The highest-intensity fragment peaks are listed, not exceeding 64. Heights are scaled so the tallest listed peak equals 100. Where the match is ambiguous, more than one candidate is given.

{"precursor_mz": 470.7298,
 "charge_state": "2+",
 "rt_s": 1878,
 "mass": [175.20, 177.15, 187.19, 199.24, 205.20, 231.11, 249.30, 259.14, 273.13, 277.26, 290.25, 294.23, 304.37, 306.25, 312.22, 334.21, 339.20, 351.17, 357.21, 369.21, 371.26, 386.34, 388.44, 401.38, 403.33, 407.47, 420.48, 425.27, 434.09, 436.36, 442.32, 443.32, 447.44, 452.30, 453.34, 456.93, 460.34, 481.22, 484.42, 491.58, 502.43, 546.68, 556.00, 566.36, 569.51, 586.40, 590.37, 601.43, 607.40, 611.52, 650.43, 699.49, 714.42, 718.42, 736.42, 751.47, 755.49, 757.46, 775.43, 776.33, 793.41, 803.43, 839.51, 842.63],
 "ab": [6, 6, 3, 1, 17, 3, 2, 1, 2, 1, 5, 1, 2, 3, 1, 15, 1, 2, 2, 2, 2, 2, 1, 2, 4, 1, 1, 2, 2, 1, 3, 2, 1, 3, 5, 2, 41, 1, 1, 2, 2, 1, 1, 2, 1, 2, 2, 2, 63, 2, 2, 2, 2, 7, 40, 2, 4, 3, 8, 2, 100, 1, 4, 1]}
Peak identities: y1 = 175.20, y2 = 290.25, y3 = 403.33, y4 = 460.34, y5 = 607.40, y5++ = 304.37, y6 = 736.42, y7 = 793.41, b2 = 205.20, b3 = 334.21, y2-NH3 = 273.13, y4-H2O = 442.32, y5-NH3 = 590.37, y6-H2O = 718.42, y7-H2O = 775.43, b2-H2O = 187.19, a2 = 177.15, a3 = 306.25, a4 = 453.34, y7-H2O 13C = 776.33
Shortlist:
- FGEFGLDR, 0.99
PTMs: none
Calculated mass: 939.4450 Da
Error: +0.0 ppm
Share of listed intensity explained: 81%
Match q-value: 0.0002
Measured neutral mass: 939.445 Da

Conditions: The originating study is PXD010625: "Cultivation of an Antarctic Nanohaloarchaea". Cell pellet bead-beaten in RIPA buffer; proteins separated on 3-8% Tris-acetate gel, silver-stained, sliced by size range, reduced, alkylated, trypsin-digested in gel; nanoLC-MS/MS on Orbitrap Fusion Lumos. Conditions of this sample: run type: fraction series; organism: Candidatus Nanohaloarchaeum antarcticus with Halorubrum lacusprofundi (enrichment co-culture); material: cells (whole cell protein extract); extract: SDS-PAGE gel slice, in-gel trypsin digest; fraction: gel slice 52-95 kDa. enzyme=trypsin. Instrument of acquisition: Orbitrap Fusion Lumos. Fragments were measured at unit resolution, so match them within 0.5 m/z.